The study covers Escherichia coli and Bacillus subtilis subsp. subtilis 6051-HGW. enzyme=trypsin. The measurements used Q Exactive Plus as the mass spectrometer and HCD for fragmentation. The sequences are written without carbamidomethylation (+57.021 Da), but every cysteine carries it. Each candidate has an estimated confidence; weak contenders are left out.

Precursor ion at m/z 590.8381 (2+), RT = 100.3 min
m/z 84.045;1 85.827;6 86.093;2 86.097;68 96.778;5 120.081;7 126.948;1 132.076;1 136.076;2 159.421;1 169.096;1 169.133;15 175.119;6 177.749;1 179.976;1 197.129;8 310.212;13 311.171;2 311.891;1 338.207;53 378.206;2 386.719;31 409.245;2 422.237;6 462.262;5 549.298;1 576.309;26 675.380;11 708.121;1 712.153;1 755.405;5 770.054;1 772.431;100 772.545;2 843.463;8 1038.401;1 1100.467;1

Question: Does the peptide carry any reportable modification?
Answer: Yes (cyclisation to pyroglutamate on the N-terminus).

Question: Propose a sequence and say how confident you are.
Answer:
  (pyro)-QLLAPVNSISR [almost certain, 99%]

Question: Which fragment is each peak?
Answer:
m/z 84.045: a1
m/z 86.097: immonium L/I
m/z 169.096: int AP
m/z 175.119: y1
m/z 197.129: a2
m/z 310.212: a3
m/z 311.171: int PVN
m/z 338.207: b3
m/z 378.206: y7-NH3++
m/z 386.719: y7++
m/z 409.245: b4
m/z 422.237: y8++
m/z 462.262: y4
m/z 576.309: y5
m/z 675.380: y6
m/z 755.405: y7-NH3
m/z 772.431: y7
m/z 843.463: y8

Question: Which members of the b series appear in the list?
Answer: b3 and b4.

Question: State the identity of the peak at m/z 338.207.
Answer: The ion b3 accounts for m/z 338.207: the first 3 residues (QLL), charge 1+.

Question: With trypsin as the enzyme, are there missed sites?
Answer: Missed cleavages: none.

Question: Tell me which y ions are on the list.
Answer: y1, y4, y5, y6, y7 and y8.